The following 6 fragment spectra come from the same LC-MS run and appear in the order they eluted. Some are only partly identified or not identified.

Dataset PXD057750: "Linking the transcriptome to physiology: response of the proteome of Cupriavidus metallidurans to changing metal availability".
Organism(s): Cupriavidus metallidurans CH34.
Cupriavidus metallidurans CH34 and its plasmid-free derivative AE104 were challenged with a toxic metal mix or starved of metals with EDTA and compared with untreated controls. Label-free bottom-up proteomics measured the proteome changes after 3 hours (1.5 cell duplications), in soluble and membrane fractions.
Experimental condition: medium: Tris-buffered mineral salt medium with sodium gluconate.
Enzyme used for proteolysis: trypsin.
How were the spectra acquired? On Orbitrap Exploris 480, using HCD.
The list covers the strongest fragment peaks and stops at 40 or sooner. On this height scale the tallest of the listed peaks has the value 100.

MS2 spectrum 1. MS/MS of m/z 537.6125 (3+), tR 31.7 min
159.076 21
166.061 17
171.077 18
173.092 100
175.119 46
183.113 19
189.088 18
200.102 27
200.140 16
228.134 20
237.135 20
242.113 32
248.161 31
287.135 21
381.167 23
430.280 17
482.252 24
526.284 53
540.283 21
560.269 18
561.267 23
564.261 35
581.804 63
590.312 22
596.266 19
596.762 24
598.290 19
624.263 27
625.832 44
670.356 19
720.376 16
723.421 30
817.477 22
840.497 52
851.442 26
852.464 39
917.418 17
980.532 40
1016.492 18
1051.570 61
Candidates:
- TATSAQAQEVH[+57.0215]AALR (moderate)
Assigned peaks: y1+ at 175.119, y4+ at 430.280, y6+ at 723.421, y7+ at 852.464, y8+ at 980.532, y9+ at 1051.570, y9++ at 526.284, y10++ at 590.312, y11++ at 625.832, b2+ at 173.092, b6+ at 560.269, y8-NH3++ at 482.252, y10-NH3++ at 581.804, int. SA at 159.076, int. TS-H2O at 171.077, int. TS at 189.088, int. AQ at 200.102, int. SAQ at 287.135

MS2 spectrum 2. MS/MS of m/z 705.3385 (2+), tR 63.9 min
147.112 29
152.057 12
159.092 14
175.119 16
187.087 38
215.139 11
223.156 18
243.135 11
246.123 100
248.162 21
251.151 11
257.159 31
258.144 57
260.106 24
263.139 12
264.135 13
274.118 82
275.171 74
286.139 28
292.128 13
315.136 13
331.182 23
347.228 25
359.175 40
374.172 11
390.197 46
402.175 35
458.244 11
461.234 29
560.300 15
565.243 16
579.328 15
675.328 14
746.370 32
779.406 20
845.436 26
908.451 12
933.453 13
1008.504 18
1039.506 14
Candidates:
- SWQYVADVAN[+0.9840]QK (very strong)
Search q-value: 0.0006 | Order taken from the database: S1-W2
Assigned peaks: y1+ at 147.112, y2+ at 275.171, y3+ at 390.197, y4+ at 461.234, y5+ at 560.300, y6+ at 675.328, y7+ at 746.370, y8+ at 845.436, y9+ at 1008.504, b2+ at 274.118, b3+ at 402.175, b4+ at 565.243, y2-H2O+ at 257.159, y2-NH3+ at 258.144, a2+ at 246.123, int. YV at 263.139, int. QY-CO at 264.135, int. VAD at 286.139, int. QY at 292.128, imm. W at 159.092

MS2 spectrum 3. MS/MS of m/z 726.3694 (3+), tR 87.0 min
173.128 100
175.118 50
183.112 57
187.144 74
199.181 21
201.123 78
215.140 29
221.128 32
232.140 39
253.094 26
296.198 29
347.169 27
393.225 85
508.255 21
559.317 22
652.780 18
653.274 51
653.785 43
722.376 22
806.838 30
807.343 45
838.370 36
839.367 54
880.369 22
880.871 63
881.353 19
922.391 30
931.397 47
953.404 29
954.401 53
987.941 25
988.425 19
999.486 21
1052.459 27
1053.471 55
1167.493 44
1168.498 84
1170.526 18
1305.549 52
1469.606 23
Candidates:
- LLTSQGPAAPGGQYNYLVN[+0.9840]GR (strong)
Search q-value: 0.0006 | Order taken from the database: L1-Q13, Y14-N15, L17-V18
Assigned peaks: y1+ at 175.118, y2+ at 232.140, y3+ at 347.169, y5+ at 559.317, y6+ at 722.376, y8+ at 999.486, a2+ at 199.181

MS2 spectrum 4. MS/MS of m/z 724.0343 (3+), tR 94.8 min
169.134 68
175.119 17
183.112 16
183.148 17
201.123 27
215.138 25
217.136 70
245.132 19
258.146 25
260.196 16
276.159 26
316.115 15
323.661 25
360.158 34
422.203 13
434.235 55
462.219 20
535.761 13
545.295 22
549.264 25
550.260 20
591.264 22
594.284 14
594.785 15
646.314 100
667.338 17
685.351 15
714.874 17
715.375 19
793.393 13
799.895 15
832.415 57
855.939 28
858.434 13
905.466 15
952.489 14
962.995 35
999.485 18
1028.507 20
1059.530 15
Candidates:
- IMDVLGRPIDEAGPIEADEK at M+2 (moderate)
Assigned peaks: y2+ at 276.159, y4+ at 462.219, y5+ at 591.264, y8+ at 858.434, b2+ at 245.132, b3+ at 360.158, y2-H2O+ at 258.146, a2+ at 217.136, int. DEA at 316.115

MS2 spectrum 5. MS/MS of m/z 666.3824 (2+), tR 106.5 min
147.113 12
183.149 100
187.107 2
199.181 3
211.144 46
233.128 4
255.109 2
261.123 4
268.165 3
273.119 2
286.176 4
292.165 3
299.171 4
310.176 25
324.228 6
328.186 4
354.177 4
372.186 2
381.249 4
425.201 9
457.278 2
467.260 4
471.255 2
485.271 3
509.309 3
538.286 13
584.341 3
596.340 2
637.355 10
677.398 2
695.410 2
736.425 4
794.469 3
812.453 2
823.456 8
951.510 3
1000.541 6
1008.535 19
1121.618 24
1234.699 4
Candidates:
- PILGQSVVLDYK (very strong)
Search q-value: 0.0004 | Order taken from the database: none
Assigned peaks: y1+ at 147.113, y2+ at 310.176, y3+ at 425.201, y4+ at 538.286, y5+ at 637.355, y6+ at 736.425, y7+ at 823.456, y8+ at 951.510, y9+ at 1008.535, y10+ at 1121.618, y11+ at 1234.699, b2+ at 211.144, b3+ at 324.228, b4+ at 381.249, b5+ at 509.309, b6+ at 596.340, b7+ at 695.410, b8+ at 794.469, y2-H2O+ at 292.165, y8-H2O++ at 467.260, b7-H2O+ at 677.398, a2+ at 183.149, int. SV at 187.107, int. GQS-H2O at 255.109, int. SVV-H2O at 268.165, int. GQS at 273.119, int. SVV at 286.176, int. LGQ at 299.171, int. VLD at 328.186, int. GQSV at 372.186

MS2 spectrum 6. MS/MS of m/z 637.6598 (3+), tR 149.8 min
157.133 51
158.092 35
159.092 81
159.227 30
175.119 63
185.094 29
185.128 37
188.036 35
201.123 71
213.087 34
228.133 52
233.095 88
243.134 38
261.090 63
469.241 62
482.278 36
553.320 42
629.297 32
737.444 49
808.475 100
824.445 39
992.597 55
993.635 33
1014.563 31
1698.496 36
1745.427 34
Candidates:
- METEN[+0.9840]ALEALAALAHGIR (strong)
Order taken from the database: M1-E2, T3-E8, A9-L10, A12-L13, H15-I17
Assigned peaks: y1+ at 175.119, y4+ at 482.278, y5+ at 553.320, y7+ at 737.444, y8+ at 808.475, y10+ at 992.597, b2+ at 261.090, y1-NH3+ at 158.092, a2+ at 233.095, int. AL-CO at 157.133, int. AL at 185.128, int. LE at 243.134